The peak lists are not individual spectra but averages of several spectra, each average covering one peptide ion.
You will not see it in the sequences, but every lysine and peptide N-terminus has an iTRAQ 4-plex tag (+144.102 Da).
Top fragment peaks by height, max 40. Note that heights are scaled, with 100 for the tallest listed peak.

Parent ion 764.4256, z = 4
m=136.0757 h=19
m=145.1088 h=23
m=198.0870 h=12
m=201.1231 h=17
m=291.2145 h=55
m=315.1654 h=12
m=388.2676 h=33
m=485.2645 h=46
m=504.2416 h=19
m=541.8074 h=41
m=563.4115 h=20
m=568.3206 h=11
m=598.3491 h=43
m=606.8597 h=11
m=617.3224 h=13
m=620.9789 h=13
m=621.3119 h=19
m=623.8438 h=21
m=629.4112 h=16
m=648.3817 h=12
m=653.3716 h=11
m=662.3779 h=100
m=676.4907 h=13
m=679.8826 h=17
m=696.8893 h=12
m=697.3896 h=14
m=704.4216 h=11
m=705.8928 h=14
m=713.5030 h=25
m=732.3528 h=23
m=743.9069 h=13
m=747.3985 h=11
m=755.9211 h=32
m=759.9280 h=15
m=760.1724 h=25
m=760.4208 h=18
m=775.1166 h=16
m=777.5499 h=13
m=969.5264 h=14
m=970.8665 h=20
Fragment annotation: 291.21 (y1 +K) | 563.41 (y2 +K) | 676.49 (y3 +L) | 777.55 (y4 +T) | 704.42 (y11^2) | 775.12 (y17^3) | 504.24 (b3 +TEE) | 617.32 (b4 +I) | 732.35 (b5 +D) | 623.84 (b8^2 +LEK) | 759.93 (precursor-H2O^4) | 760.17 (precursor-NH3^4) | 136.08 (Imm-Y) | 145.11 (cleaved tag) | 760.42 (precursor-NH3^4 13C)
ID: TEEIDLEKYTHSGSIANTTLKK (confidence 0.90)
Modifications: only the fixed ones | Chemical formula: C123[13C]12H224N32[15N]4O43 | Theoretical neutral mass: 3053.6732 Da | Stretches of unproven order: T1-E3, L6-K8, Y9-H11, S12-T18

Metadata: The sample under study is from Plasmodium falciparum. Dissociation method: HCD.